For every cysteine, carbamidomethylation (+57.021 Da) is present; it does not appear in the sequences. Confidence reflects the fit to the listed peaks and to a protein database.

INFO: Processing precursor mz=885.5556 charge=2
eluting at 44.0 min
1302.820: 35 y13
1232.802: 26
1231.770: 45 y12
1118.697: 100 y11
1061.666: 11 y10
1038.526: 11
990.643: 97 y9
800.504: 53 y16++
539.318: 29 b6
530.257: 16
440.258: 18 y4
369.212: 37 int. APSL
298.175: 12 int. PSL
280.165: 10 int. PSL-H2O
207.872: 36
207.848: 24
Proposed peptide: VAPSLAIGAPIIVKPAPR
Reliability: 90%
Intensity explained: 80%; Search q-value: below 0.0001; From protein: NAD-dependent aldehyde dehydrogenase (RAM_03975, A0A9R0NRG6); Location: 167-184

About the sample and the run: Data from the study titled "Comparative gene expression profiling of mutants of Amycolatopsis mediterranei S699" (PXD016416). Organism: Amycolatopsis mediterranei S699. Sample conditions: material: cells. Enzymatic digestion was performed using trypsin. Spectra were acquired on Q Exactive.